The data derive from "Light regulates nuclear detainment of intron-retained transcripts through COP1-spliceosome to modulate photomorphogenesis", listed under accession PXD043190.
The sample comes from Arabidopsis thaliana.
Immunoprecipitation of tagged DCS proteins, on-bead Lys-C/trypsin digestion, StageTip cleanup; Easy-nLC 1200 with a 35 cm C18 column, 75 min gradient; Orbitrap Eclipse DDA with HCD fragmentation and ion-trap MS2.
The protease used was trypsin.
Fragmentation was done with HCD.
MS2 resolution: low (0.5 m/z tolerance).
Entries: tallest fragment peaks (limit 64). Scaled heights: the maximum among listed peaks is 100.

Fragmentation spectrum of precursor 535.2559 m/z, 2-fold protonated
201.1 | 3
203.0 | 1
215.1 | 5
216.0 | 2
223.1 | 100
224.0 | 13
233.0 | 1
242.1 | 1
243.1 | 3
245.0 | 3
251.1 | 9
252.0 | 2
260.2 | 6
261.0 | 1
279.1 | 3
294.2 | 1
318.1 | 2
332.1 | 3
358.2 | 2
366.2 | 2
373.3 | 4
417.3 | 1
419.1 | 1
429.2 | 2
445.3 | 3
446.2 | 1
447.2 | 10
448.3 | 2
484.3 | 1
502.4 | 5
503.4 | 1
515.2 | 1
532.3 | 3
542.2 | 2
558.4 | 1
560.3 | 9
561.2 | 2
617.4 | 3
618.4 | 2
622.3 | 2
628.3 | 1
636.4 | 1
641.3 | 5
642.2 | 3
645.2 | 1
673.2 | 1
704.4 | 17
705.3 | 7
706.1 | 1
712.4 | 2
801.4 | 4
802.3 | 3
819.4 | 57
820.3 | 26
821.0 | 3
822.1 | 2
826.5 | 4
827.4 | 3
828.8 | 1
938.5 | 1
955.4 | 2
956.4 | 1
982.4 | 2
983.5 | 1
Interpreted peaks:
260.2 → y2+ +LK
373.3 → y3+ +L
502.4 → y4+ +E
617.4 → y5+ +D
704.4 → y6+ +S
819.4 → y7+ +D
982.4 → y8+ +Y
251.1 → b2+ +SY
366.2 → b3+ +D
801.4 → y7-H2O+
223.1 → a2+
503.4 → y4+ M+1
705.3 → y6+ M+1
820.3 → y7+ M+1
983.5 → y8+ M+1
Call: SYDSDELLK
Conf.: confident, 99%
Other contenders: none found
Mods: none; Chemical formula: C46H72N10O19; Intensity explained: 66%; Bonds covered: 7 of 8; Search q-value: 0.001; From protein: PsbP domain-containing protein 6, chloroplastic (PPD6, Q9LXX5); Protein positions: 188-196; Residues the ladder does not order: L8-K9